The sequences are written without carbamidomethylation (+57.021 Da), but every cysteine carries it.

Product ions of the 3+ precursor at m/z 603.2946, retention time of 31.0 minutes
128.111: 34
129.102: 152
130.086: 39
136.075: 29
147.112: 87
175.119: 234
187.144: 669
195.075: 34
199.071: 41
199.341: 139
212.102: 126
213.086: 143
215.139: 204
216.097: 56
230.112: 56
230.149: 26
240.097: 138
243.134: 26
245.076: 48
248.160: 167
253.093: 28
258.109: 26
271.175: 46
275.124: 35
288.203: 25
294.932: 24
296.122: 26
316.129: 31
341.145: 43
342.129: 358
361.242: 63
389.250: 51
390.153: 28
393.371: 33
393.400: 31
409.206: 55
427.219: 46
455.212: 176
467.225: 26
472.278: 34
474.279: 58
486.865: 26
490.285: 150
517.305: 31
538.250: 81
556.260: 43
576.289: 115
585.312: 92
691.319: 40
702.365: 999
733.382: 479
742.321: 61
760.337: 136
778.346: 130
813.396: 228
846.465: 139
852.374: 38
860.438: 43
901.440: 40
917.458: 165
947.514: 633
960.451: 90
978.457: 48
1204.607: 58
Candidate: TLDHHSSLSQPDELTK
P(correct): 0.90
PTMs: none
Theoretical neutral mass: 1806.8748 Da
Cleavages seen: 12 of 15
Measured neutral mass: 1806.862 Da
Residues the ladder does not order: T1-L2, D3-H4, P11-D12
Peak identities: 129.10 y(1)-H2O | 130.09 y(1)-NH3 | 147.11 y(1) | 187.14 a(2) | 213.09 internal-PD | 215.14 b(2) | 216.10 internal-SQ | 230.15 y(2)-H2O | 243.13 internal-EL | 245.08 internal-DE | 248.16 y(2) | 253.09 internal-DH | 275.12 internal-HH | 341.15 internal-QPD | 342.13 internal-PDE | 361.24 y(3) | 390.15 internal-DHH | 455.21 internal-PDEL | 467.23 b(4) | 472.28 y(4)-H2O | 490.29 y(4) | 556.26 internal-PDELT | 691.32 b(6) | 702.37 y(6) | 760.34 b(7)-H2O | 778.35 b(7) | 813.40 y(7)-NH3 | 917.46 y(8) | 960.45 b(9)-H2O | 978.46 b(9) | 1204.61 y(11)
Likely interfering peptide: QETLESQTIR (2+, m/z 602.81): 175.12 y(1) | 258.11 b(2) | 288.20 y(2) | 389.25 y(3) | 517.31 y(4) | 733.38 y(6) | 846.47 y(7) | 947.51 y(8)

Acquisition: The sample was sourced from Schistosoma mansoni. The sample: material: esophageal fragment of adult worm; time: adult, 45 days after mouse infection. Peptides were produced with trypsin as the protease. Measured on Q Exactive HF.